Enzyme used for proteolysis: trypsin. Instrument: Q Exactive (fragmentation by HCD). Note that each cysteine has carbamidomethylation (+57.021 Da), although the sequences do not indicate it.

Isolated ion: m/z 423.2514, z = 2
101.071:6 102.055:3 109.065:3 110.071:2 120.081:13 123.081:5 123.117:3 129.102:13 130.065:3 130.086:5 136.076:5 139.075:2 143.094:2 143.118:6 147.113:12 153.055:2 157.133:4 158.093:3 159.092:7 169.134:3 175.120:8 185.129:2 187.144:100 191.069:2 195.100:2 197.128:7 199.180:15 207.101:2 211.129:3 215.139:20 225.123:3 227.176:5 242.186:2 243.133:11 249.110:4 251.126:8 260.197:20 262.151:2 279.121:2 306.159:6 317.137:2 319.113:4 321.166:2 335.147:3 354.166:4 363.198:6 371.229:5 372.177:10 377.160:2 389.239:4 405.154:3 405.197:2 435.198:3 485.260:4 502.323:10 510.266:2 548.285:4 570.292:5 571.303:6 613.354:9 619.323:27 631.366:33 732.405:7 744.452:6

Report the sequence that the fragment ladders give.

Precursor: m/z 423.2514; charge: 2+; neutral mass: 844.488 Da.

In the y series, reading runs from the C-terminus and begins at water plus a proton (19.018):
y1 147.113: +128.095 = K
y2 260.197: +113.084 = L/I
y3 389.239: +129.042 = E
y4 502.323: +113.084 = L/I
y5 631.366: +129.043 = E
y6 744.452: +113.086 = L/I
Delta mass, final y ion to intact peptide (MH+): 101.04 = T

The match is TLELELK (calculated mass 844.491 Da). The ladders do not distinguish L from I.

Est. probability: 0.99
Fragment ions:
102.055	immonium E
129.102	y1-H2O
130.086	y1-NH3
147.113	y1
187.144	a2
197.128	b2-H2O
215.139	b2
225.123	internal LE-H2O
242.186	y2-H2O
243.133	internal LE
260.197	y2
354.166	internal ELE-H2O
371.229	y3-H2O
372.177	internal ELE
389.239	y3
485.260	internal LELE
502.323	y4
613.354	y5-H2O
631.366	y5
744.452	y6